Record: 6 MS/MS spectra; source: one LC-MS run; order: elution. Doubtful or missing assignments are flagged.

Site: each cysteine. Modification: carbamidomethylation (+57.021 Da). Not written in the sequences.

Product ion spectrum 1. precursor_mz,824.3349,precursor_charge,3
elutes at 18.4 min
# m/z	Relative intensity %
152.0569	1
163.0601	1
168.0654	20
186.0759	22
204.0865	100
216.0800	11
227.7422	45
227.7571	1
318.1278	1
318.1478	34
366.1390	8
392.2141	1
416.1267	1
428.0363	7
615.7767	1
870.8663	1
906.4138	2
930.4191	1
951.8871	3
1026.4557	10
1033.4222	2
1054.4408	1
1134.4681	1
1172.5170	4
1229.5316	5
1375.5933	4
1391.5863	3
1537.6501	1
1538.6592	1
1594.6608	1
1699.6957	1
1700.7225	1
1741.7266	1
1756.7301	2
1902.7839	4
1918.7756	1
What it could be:
1. TSEN[Glycan:HexNAc5Hex3Fuc1]SSAK | probable
Ion assignments:
- oxonium HexNAc, 204.0865
- y6^2+, 318.1478
- oxonium HexNAc-H2O, 186.0759
- oxonium HexNAc-2H2O, 168.0654
- Y1, 1026.4557
- oxonium HexHexNAc, 366.1390
- Y2, 1229.5316
- Y2+Fuc, 1375.5933
- Y1+Fuc, 1172.5170
- Y3, 1391.5863
- b3, 318.1278
- y4, 392.2141

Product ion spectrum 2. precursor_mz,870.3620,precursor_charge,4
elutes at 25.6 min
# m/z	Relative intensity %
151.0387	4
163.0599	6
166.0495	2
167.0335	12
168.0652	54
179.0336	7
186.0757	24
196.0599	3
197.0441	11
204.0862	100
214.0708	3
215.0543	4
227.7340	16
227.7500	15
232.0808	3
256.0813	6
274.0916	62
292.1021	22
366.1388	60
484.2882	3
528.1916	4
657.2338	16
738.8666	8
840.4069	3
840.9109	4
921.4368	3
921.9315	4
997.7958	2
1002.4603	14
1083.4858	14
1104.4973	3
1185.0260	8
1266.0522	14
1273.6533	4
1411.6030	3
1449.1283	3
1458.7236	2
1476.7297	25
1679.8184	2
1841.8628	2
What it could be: not identified

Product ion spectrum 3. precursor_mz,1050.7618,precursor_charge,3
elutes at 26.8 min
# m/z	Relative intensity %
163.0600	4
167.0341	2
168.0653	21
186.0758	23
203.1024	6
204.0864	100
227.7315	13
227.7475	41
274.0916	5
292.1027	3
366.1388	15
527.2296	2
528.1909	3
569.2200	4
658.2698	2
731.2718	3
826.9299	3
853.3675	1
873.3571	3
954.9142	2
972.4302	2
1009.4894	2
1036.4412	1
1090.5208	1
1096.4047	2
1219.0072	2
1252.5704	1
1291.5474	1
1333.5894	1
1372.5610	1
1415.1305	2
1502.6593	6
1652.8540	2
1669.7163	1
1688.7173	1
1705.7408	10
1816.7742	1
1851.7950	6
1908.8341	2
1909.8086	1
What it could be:
1. NTTDVVNTMCGYK with an N-glycan of about 1648 Da, composition not settled | probable
Ion assignments:
- oxonium HexNAc, 204.0864
- oxonium HexNAc-H2O, 186.0758
- oxonium HexNAc-2H2O, 168.0653
- oxonium HexHexNAc, 366.1388
- Y1, 1705.7408
- internal-TT, 203.1024
- Y1+Fuc, 1851.7950
- Y0, 1502.6593
- y7, 873.3571
- oxonium Hex2HexNAc, 528.1909
- y8, 972.4302
- Y2^2+, 954.9142
- Y2, 1908.8341
- y5, 658.2698
- y4, 527.2296
- Y1^2+, 853.3675

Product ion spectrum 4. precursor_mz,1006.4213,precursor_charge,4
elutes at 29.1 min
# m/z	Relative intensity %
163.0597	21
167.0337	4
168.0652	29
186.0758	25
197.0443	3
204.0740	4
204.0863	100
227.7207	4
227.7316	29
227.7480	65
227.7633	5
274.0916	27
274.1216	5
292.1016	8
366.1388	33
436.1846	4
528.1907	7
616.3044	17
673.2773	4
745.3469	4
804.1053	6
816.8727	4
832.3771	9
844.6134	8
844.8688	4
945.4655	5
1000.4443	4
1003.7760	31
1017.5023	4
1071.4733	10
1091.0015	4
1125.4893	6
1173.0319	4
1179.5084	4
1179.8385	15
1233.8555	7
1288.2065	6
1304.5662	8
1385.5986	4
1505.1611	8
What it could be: none found

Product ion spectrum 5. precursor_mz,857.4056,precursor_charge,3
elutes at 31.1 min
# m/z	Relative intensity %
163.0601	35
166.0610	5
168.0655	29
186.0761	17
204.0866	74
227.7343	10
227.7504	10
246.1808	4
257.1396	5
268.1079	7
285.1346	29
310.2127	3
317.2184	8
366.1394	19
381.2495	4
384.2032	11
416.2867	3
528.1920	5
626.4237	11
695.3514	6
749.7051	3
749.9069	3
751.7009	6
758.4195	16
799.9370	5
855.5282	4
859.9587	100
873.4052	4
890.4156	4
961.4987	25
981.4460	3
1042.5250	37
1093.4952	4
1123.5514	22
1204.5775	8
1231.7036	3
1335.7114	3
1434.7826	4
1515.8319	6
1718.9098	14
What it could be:
1. FHVN[Glycan:HexNAc2Hex4]YTQPLVAVK | probable
Ion assignments:
- Y1^2+, 859.9587
- oxonium HexNAc, 204.0866
- Y3^2+, 1042.5250
- b2, 285.1346
- oxonium HexNAc-2H2O, 168.0655
- Y2^2+, 961.4987
- Y4^2+, 1123.5514
- oxonium HexHexNAc, 366.1394
- oxonium HexNAc-H2O, 186.0761
- Y0^2+, 758.4195
- Y1, 1718.9098
- y6, 626.4237
- b3, 384.2032
- Y5^2+, 1204.5775
- y3, 317.2184
- Y3^3+, 695.3514
- Y0, 1515.8319
- a2, 257.1396
- oxonium Hex2HexNAc, 528.1920
- y2, 246.1808
- y8, 855.5282
- internal-PLVA, 381.2495
- b7, 890.4156
- y4, 416.2867
- y11, 1231.7036
- internal-PLV, 310.2127

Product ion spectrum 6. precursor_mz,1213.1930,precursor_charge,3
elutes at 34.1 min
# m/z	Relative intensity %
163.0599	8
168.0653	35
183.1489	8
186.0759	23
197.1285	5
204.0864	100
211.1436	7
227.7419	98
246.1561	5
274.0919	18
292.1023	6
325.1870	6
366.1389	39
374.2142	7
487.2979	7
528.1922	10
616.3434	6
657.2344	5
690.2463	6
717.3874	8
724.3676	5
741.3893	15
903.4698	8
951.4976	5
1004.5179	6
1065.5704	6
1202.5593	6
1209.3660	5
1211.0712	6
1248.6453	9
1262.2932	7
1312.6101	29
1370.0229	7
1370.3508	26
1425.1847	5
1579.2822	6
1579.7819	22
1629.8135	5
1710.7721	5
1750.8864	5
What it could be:
1. QLEEATEITCNQTWTELQAR with an N-glycan of about 1216 Da, composition not settled | probable
Ion assignments:
- oxonium HexNAc, 204.0864
- oxonium HexHexNAc, 366.1389
- oxonium HexNAc-2H2O, 168.0653
- Y1^2+, 1312.6101
- oxonium HexNAc-H2O, 186.0759
- oxonium Hex2HexNAc, 528.1922
- y6, 717.3874
- y7, 903.4698
- y4, 487.2979
- y3, 374.2142
- y8, 1004.5179
- y5, 616.3434
- Y0^2+, 1211.0712
- y2, 246.1561

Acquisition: Enzyme: trypsin. Fragmentation type: HCD.